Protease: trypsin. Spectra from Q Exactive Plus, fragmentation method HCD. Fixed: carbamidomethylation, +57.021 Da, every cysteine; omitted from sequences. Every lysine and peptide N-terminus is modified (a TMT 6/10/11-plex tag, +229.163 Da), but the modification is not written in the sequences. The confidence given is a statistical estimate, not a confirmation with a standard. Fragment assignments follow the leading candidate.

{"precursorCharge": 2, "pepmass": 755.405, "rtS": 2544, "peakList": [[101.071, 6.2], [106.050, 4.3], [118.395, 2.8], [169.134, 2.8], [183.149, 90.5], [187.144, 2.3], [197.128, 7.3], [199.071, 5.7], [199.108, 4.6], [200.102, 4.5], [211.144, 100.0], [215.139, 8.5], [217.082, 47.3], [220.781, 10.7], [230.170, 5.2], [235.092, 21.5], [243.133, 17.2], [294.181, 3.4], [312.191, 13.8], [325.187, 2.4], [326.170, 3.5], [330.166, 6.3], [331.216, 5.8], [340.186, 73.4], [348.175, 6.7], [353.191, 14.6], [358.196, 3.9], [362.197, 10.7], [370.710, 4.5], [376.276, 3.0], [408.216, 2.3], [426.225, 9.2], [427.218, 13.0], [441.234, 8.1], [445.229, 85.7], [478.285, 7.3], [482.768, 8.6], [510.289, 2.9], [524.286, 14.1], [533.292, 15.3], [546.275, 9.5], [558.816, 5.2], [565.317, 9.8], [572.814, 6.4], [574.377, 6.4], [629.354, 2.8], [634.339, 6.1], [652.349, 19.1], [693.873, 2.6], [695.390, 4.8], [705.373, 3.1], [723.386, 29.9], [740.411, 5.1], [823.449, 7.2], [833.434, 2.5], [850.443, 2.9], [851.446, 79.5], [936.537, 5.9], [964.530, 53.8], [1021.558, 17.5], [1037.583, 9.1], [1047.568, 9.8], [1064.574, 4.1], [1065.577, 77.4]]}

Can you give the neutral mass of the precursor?
1508.795 Da; that is (m/z − 1.00728) times 2.

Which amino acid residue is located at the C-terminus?
Serine (S).

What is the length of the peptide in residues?
It has 12 residues.

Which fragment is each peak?
101.071 = immonium Q | 106.050 = y1 | 183.149 = internal PL-CO | 187.144 = internal LT-CO | 197.128 = internal LT-H2O | 199.108 = internal TP | 200.102 = internal AQ | 211.144 = internal PL | 215.139 = internal LT | 217.082 = y2-H2O | 230.170 = intact tag | 235.092 = y2 | 243.133 = internal LE | 294.181 = internal LTP-H2O | 312.191 = internal LTP | 330.166 = y3-H2O | 331.216 = b1 | 340.186 = internal PLE | 348.175 = y3 | 427.218 = y4-H2O | 441.234 = internal TPLE | 445.229 = y4 | 478.285 = b2 | 546.275 = y5 | 565.317 = b3 | 634.339 = b4-H2O | 652.349 = b4 | 695.390 = a5 | 705.373 = b5-H2O | 723.386 = b5 | 823.449 = a6 | 833.434 = b6-H2O | 851.446 = b6 | 936.537 = a7 | 964.530 = b7 | 1037.583 = a8 | 1047.568 = b8-H2O | 1065.577 = b8

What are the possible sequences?
TFSSAQLTPLES
Assignment confidence: 99%
Could also be: nothing close

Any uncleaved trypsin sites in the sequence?
None were missed.

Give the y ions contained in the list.
y1, y2, y3, y4 and y5.